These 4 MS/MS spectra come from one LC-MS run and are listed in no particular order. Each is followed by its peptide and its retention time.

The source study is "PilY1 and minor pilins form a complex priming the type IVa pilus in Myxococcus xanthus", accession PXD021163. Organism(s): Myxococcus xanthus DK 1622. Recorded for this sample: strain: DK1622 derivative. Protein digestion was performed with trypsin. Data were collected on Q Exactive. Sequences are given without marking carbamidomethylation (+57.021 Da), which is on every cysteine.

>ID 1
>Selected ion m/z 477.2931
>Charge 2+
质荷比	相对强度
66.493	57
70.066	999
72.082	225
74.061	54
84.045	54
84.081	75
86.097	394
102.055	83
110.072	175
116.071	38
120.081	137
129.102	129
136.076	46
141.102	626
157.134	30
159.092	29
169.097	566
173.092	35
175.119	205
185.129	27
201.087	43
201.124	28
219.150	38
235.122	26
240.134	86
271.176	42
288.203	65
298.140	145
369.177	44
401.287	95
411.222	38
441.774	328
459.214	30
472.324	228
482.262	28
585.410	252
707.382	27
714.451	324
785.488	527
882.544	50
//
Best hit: APAELALLR
Est. probability: 99%
Other candidates: none
Annotated peaks: 70.066 imm. P, 141.102 a(2), 169.097 b(2), 785.488 y(7), 86.097 imm. L/I, 441.774 y(8)++, 714.451 y(6), 585.410 y(5), 472.324 y(4), 175.119 y(1), 298.140 internal PAE, 401.287 y(3), 240.134 b(3), 102.055 imm. E, 288.203 y(2), 84.045 imm. E-H2O, 882.544 y(8), 369.177 b(4), 201.087 internal AE, 271.176 y(2)-NH3, 411.222 internal PAEL, 173.092 internal AE-CO, 157.134 internal LA-CO, 482.262 b(5), 185.129 internal LA
Elution time: 58.8 minutes

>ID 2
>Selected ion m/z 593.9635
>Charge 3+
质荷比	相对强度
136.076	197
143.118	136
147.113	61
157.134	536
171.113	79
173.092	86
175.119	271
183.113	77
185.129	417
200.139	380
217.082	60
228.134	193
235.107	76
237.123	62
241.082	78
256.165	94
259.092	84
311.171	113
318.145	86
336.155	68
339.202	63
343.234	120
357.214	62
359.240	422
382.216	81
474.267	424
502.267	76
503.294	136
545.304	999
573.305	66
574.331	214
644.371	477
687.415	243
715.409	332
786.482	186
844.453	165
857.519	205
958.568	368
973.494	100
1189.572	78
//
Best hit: ALATYASEEEAVADALR
Est. probability: 99%
Other candidates: none
Annotated peaks: 545.304 y(5), 157.134 a(2), 644.371 y(6), 474.267 y(4), 359.240 y(3), 185.129 b(2), 715.409 y(7), 175.119 y(1), 136.076 imm. Y, 844.453 y(8), 143.118 internal AV-CO, 973.494 y(9), 256.165 b(3), 173.092 internal AT, 318.145 internal ATY-H2O, 259.092 internal EE, 171.113 internal AV, 241.082 internal EE-H2O, 1189.572 y(11), 235.107 internal YA, 502.267 b(5)-H2O, 336.155 internal ATY, 573.305 b(6)-H2O, 339.202 b(4)-H2O, 357.214 b(4), 217.082 internal SE
Elution time: 76.6 minutes

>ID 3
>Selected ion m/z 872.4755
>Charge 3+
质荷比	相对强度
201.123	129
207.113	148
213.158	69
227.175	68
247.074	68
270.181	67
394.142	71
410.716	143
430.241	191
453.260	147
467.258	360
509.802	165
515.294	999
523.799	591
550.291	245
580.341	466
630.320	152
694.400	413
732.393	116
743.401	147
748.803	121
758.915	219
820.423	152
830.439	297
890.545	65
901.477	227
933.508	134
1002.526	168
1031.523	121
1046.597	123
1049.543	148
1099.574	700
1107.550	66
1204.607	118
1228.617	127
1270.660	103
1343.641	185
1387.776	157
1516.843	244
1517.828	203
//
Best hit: AMLNRPHLLLLDEPTASLDPATAR
Est. probability: 90%
Other candidates: none
Annotated peaks: 515.294 y(5), 1099.574 y(11), 523.799 b(9)++, 580.341 b(10)++, 694.400 b(12)++, 467.258 b(8)++, 830.439 y(8), 550.291 y(11)++, 1516.843 b(13), 901.477 y(9), 758.915 b(13)++, 1343.641 y(13), 1002.526 y(10), 1387.776 b(12), 820.423 b(7), 630.320 y(6), 743.401 y(7), 410.716 b(7)++, 933.508 b(8), 201.123 internal SL, 1228.617 y(12), 1046.597 b(9), 227.175 internal LL
Elution time: 76.2 minutes

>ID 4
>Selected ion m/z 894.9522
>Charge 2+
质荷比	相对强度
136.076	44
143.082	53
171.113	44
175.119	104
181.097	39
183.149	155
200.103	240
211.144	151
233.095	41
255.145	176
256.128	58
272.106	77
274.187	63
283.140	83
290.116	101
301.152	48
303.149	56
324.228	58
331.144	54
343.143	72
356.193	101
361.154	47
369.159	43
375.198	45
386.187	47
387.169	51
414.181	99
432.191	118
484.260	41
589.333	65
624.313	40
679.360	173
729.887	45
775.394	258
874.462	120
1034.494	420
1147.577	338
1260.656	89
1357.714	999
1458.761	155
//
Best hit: AAGMTPIICVGETLAER
Est. probability: 99%
Other candidates: none
Annotated peaks: 1357.714 y(12), 1034.494 y(9), 1147.577 y(10), 775.394 y(7), 200.103 b(3), 679.360 y(12)++, 1458.761 y(13), 183.149 internal PI-CO, 211.144 internal PI, 874.462 y(8), 432.191 b(5), 175.119 y(1), 290.116 internal GMT, 414.181 b(5)-H2O, 1260.656 y(11), 272.106 internal GMT-H2O, 589.333 y(5), 324.228 internal PII, 303.149 a(4), 331.144 b(4), 143.082 b(2), 387.169 internal GMTP, 361.154 internal AGMT, 729.887 y(13)++, 375.198 y(3), 484.260 internal PIIC, 233.095 internal MT, 624.313 b(7)-H2O
Elution time: 86.2 minutes